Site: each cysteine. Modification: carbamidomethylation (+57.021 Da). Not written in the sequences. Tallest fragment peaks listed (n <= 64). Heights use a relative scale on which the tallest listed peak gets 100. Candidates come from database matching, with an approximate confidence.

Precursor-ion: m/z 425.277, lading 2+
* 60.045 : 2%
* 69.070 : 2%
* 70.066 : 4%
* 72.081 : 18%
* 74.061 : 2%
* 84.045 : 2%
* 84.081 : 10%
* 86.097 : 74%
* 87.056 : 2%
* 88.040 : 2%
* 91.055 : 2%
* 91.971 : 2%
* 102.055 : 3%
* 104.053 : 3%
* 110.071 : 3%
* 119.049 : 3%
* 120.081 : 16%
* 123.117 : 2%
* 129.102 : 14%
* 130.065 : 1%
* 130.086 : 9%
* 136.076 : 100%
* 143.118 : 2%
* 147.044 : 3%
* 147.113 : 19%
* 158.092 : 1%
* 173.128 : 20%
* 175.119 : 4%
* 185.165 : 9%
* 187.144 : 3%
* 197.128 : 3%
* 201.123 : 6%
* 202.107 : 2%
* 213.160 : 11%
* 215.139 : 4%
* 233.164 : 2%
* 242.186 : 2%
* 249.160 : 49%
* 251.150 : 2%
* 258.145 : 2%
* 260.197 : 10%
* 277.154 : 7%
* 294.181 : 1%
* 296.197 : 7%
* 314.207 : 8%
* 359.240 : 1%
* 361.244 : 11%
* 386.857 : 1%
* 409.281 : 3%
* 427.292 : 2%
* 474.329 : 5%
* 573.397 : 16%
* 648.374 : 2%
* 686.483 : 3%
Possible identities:
#1 YIVLTLK - 0.99
Chemical formula: C42H72N8O10
Backbone bonds with an ion: 6 of 6
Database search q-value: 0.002
Observed mass: 848.539 Da
Order taken from the database: none
Assignments:
- 72.081: imm. V
- 74.061: imm. T
- 84.081: imm. K-NH3
- 86.097: imm. L/I
- 129.102: y1-H2O
- 130.086: y1-NH3
- 136.076: imm. Y
- 147.113: y1
- 185.165: IV-CO internal
- 187.144: LT-CO internal
- 197.128: LT-H2O internal
- 213.160: IV internal
- 215.139: LT internal
- 242.186: y2-H2O
- 249.160: a2
- 260.197: y2
- 277.154: b2
- 296.197: VLT-H2O internal
- 314.207: VLT internal
- 361.244: y3
- 427.292: IVLT internal
- 474.329: y4
- 573.397: y5
- 686.483: y6

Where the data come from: The protease used was trypsin. How were the spectra acquired? On Q Exactive, using HCD.